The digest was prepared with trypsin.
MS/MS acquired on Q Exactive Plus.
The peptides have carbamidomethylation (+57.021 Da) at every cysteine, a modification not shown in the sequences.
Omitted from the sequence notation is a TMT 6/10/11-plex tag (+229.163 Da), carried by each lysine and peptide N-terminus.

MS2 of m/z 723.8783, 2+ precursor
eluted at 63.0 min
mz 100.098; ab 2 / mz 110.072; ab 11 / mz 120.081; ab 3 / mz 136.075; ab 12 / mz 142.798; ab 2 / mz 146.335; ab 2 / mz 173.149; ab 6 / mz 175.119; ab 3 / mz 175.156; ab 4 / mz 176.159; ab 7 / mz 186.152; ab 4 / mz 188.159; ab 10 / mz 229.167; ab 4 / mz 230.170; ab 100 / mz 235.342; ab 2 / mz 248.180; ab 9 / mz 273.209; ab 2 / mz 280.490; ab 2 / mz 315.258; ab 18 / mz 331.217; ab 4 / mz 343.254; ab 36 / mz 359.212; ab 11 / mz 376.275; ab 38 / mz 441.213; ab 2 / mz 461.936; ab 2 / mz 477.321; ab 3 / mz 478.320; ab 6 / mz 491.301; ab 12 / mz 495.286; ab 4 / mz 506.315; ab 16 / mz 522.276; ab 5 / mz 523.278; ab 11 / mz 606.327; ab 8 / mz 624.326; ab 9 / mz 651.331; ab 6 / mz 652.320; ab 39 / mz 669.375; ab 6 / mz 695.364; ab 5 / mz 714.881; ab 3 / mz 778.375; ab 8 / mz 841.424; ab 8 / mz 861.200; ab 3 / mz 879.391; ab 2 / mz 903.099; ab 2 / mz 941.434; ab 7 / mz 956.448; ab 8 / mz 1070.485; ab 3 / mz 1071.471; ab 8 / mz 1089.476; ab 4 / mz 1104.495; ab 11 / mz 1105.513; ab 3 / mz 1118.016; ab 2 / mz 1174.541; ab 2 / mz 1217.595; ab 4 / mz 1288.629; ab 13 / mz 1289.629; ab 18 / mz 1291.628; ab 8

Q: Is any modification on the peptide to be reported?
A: Modifications to report: none.

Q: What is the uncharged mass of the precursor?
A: A neutral mass of 1445.742 Da follows from (m/z − 1.00728) × 2.

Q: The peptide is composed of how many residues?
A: The peptide has 8 residues.

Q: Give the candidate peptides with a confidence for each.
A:
* LYYGDDDK | high

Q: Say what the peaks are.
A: 136.075 (Imm-Y) | 230.170 (cleaved tag) | 315.258 (a1) | 343.254 (b1) | 376.275 (y1) | 478.320 (a2) | 491.301 (y2) | 506.315 (b2) | 606.327 (y3) | 669.375 (b3) | 714.881 (precursor-H2O++) | 778.375 (y5) | 841.424 (b5) | 941.434 (y6) | 956.448 (b6) | 1071.471 (b7) | 1104.495 (y7)

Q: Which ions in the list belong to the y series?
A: y1, y2, y3, y5, y6 and y7.

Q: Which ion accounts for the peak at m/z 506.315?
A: Identity of m/z 506.315: b2 - the first 2 residues (LY), charge 1+.